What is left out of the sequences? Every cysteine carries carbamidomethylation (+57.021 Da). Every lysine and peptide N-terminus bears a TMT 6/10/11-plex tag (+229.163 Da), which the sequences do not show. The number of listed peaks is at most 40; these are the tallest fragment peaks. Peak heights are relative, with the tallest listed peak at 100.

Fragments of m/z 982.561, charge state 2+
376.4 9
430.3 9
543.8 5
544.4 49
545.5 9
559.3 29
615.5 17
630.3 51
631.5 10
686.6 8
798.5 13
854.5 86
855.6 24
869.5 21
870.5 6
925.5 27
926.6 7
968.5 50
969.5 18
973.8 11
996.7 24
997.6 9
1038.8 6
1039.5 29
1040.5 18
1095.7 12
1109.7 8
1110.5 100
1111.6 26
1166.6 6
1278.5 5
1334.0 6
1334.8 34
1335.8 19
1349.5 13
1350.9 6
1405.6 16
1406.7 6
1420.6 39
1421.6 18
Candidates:
1) AEEAPAAVAAPAAAPAK, 99%
Formula: C82[13C]8H148N20[15N]2O26
Monoisotopic mass: 1963.1144 Da
Explained intensity: 96%
Backbone bonds with an ion: 12 of 16
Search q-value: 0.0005
Protein match: Histone H1 (A0A671WRX3)
Protein positions: 2-18
Protein's organism: Sparus aurata
Measured neutral mass: 1963.107 Da
Labelled peaks: y1+ 376.4 | b2+ 430.3 | y3+ 544.4 | y3+ isotope 545.5 | b3+ 559.3 | y4+ 615.5 | b4+ 630.3 | b4+ isotope 631.5 | y5+ 686.6 | b6+ 798.5 | y7+ 854.5 | y7+ isotope 855.6 | b7+ 869.5 | b7+ isotope 870.5 | y8+ 925.5 | y8+ isotope 926.6 | b8+ 968.5 | b8+ isotope 969.5 | prec-H2O++ 973.8 | y9+ 996.7 | y9+ isotope 997.6 | b9+ 1039.5 | b9+ isotope 1040.5 | y10+ 1095.7 | b10+ 1110.5 | b10+ isotope 1111.6 | y11+ 1166.6 | b12+ 1278.5 | y13+ 1334.8 | y13+ isotope 1335.8 | b13+ 1349.5 | y14+ 1405.6 | y14+ isotope 1406.7 | b14+ 1420.6 | b14+ isotope 1421.6

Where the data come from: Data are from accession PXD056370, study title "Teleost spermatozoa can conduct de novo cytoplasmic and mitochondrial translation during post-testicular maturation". Sample source (organism): Sparus aurata. The digest was prepared with trypsin. Fragmentation was done with CID. Fragment masses are of low resolution, good to about 0.5 m/z.